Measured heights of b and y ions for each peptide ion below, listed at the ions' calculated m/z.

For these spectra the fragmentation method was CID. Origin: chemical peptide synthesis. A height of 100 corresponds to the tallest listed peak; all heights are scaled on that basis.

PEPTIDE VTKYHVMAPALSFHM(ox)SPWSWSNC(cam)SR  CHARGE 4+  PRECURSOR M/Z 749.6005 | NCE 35
(243.475 5) <b6+++>
(246.644 2) <b4++>
(262.151 2) <y2>
(268.616 3) <y4++>
(310.834 3) <b8+++>
(312.132 6) <y5++>
(315.174 5) <b5++>
(329.218 5) <b3>
(343.185 5) <b9+++>
(364.708 5) <b6++>
(366.864 3) <b10+++>
(404.558 3) <b11+++>
(405.172 12) <y6++>
(422.182 12) <y3>
(430.228 18) <b7++>
(433.569 6) <b12+++>
(448.688 11) <y7++>
(465.747 23) <b8++>
(482.592 6) <b13+++>
(492.282 3) <b4>
(514.273 6) <b9++>
(517.547 5) <y12+++>
(528.278 18) <b14+++>
(536.225 50) <y4>
(541.727 3) <y8++>
(549.792 14) <b10++>
(566.570 11) <y13+++>
(577.290 18) <b15+++>
(590.254 20) <y9++>
(595.580 14) <y14+++>
(606.334 50) <b11++>
(623.257 100) <y5>
(629.341 23) <b5>
(633.770 14) <y10++>
(638.652 14) <b17+++>
(649.850 24) <b12++>
(689.305 55) <y17+++>
(700.678 59) <b18+++>
(707.287 33) <y11++>
(712.984 36) <y18+++>
(723.384 30) <b13++>
(728.409 94) <b6>
(729.689 76) <b19+++>
(756.664 3) <y19+++>
(775.817 15) <y12++>
(789.687 15) <y20+++>
(791.715 11) <b20+++>
(809.336 50) <y6>
(820.726 29) <b21+++>
(835.373 18) <y21+++>
(849.351 20) <y13++>
(858.740 12) <b22+++>
(859.449 20) <b7>
(865.431 12) <b15++>
(889.728 17) <y22+++>
(892.867 9) <y14++>
(896.368 55) <y7>
(908.947 33) <b16++>
(912.084 21) <b23+++>
(930.487 42) <b8>
(932.426 41) <y23+++>
(941.094 12) <b24+++>
(949.409 27) <y15++>
(957.474 9) <b17++>
(966.109 33) <y24+++>
(984.928 14) <y16++>
(1027.539 3) <b9>
(1033.454 68) <y17++>
(1050.513 68) <b18++>
(1068.973 9) <y18++>
(1082.447 3) <y8>
(1094.029 42) <b19++>
(1098.576 3) <b10>
(1134.493 20) <y19++>
(1179.500 8) <y9>
(1187.069 5) <b20++>
(1211.661 3) <b11>
(1230.585 5) <b21++>
(1252.557 3) <y21++>
(1266.532 5) <y10>
(1287.606 5) <b22++>

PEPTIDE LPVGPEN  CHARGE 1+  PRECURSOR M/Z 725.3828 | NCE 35
(262.103 2) <y2>
(310.213 5) <b3>
(359.156 52) <y3>
(367.234 12) <b4>
(416.178 100) <y4>
(464.287 6) <b5>
(515.246 20) <y5>
(593.329 69) <b6>
(612.299 93) <y6>

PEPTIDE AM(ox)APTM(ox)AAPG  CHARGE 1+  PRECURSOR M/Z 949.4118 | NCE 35
(488.217 3) <b5>
(635.253 3) <b6>
(660.302 5) <y7>
(706.290 10) <b7>
(731.339 6) <y8>
(777.327 100) <b8>
(874.380 1) <b9>

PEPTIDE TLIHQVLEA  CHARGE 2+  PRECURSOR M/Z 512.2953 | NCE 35
(215.139 4) <b2>
(219.098 7) <y2>
(332.182 8) <y3>
(403.250 8) <b7++>
(465.282 1) <b4>
(467.771 100) <b8++>
(692.409 16) <b6>
(696.367 1) <y6>
(805.493 37) <b7>
(809.452 5) <y7>
(934.536 3) <b8>

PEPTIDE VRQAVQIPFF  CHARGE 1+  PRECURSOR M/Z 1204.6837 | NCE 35
(384.235 9) <b3>
(410.207 35) <y3>
(455.272 15) <b4>
(523.292 24) <y4>
(554.341 24) <b5>
(651.350 27) <y5>
(682.399 100) <b6>
(750.419 47) <y6>
(795.484 76) <b7>
(892.536 7) <b8>
(1039.605 82) <b9>
(1105.615 11) <y9>

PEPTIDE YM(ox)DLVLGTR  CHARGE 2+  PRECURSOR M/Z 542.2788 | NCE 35
(175.119 3) <y1>
(276.167 2) <y2>
(311.106 26) <b2>
(333.188 43) <y3>
(426.133 23) <b3>
(446.272 64) <y4>
(460.747 6) <y8++>
(638.285 21) <b5>
(658.425 16) <y6>
(751.370 13) <b6>
(773.452 100) <y7>
(808.391 2) <b7>
(909.439 1) <b8>
(920.487 4) <y8>

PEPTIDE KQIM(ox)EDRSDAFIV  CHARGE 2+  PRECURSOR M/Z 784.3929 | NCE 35
(560.259 9) <b9++>
(595.777 8) <b10++>
(646.323 2) <b5>
(651.335 1) <y6>
(656.316 2) <y11++>
(669.311 48) <b11++>
(720.345 2) <y12++>
(725.853 100) <b12++>
(761.350 7) <b6>
(807.436 6) <y7>
(922.463 3) <y8>
(1051.505 1) <y9>
(1119.510 5) <b9>
(1190.547 2) <b10>
(1198.541 3) <y10>
(1311.625 5) <y11>
(1337.615 3) <b11>
(1439.683 2) <y12>

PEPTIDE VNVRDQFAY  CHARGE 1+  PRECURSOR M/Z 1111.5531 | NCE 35
(313.187 1) <b3>
(400.187 1) <y3>
(469.288 30) <b4>
(528.245 1) <y4>
(584.315 100) <b5>
(643.272 1) <y5>
(712.374 19) <b6>
(799.373 13) <y6>
(859.442 25) <b7>
(898.442 26) <y7>
(930.479 67) <b8>
(1012.485 5) <y8>